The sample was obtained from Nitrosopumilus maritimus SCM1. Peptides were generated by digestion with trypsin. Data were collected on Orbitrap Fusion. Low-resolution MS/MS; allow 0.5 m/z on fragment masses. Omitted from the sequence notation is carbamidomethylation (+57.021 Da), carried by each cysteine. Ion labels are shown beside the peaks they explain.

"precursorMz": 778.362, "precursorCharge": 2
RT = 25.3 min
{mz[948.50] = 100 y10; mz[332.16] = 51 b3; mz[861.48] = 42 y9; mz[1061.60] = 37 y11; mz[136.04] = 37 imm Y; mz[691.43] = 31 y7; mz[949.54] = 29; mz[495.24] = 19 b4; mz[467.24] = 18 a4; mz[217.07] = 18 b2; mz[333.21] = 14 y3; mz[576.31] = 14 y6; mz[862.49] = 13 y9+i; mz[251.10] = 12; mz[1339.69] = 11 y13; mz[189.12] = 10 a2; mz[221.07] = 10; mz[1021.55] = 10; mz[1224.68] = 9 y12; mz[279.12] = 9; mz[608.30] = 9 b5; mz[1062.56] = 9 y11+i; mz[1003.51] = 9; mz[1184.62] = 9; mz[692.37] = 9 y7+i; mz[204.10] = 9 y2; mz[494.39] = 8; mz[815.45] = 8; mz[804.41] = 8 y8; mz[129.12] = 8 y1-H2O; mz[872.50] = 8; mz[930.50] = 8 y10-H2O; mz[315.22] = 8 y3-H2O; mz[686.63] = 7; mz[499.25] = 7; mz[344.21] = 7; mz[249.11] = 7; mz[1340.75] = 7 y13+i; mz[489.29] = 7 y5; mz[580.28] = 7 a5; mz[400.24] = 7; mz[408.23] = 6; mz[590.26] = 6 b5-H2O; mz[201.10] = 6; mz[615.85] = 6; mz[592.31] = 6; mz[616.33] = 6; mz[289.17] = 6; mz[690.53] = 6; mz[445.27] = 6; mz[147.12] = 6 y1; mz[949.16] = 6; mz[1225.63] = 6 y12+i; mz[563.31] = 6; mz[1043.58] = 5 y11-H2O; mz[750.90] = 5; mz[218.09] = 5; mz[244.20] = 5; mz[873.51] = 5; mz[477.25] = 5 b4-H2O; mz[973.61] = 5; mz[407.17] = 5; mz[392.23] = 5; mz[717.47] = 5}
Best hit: SEDYLSGIDSGVEGK 0.99
Modifications: none | Chemical formula: C65H102N16O28 | Matched intensity: 69% | Backbone bonds with an ion: 12 of 14 | From protein: Glutamyl-tRNA(Gln) amidotransferase subunit A (gatA, A9A1D0) | Species: Nitrosopumilus maritimus | Order not shown by the fragments: S1-E2, G11-V12